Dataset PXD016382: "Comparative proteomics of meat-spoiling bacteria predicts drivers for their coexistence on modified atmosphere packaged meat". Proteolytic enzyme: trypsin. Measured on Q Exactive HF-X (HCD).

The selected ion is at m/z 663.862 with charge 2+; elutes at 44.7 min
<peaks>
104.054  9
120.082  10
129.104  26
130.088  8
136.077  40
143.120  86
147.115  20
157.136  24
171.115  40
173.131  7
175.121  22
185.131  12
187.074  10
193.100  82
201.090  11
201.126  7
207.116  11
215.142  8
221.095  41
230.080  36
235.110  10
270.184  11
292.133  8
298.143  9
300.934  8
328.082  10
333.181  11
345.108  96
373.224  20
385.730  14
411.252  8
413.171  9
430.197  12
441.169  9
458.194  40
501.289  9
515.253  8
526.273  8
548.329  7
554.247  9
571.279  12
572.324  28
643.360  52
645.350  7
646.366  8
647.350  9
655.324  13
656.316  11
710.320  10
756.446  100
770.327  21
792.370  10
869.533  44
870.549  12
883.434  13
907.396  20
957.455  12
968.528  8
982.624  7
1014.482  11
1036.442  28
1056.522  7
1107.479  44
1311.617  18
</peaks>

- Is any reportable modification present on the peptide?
  No, nothing to report.

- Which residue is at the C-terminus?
  Arginine, written R.

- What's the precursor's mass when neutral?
  Take the m/z, subtract 1.00728, multiply what remains by 2, and you get 1325.709 Da.

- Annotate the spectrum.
  756.446: y7
345.108: b3
643.360: y6
869.533: y8
458.194: b4
230.080: b2
572.324: y5
175.121: y1
373.224: y3
430.197: a4
571.279: b5
328.082: b3-NH3
441.169: b4-NH3
554.247: b5-NH3
501.289: y4
982.624: y9

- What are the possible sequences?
  DNDLIIAAQPTR - 0.99

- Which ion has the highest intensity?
  Ion: y7. m/z: 756.446. Corresponds to the last 7 residues (IAAQPTR), charge 1+.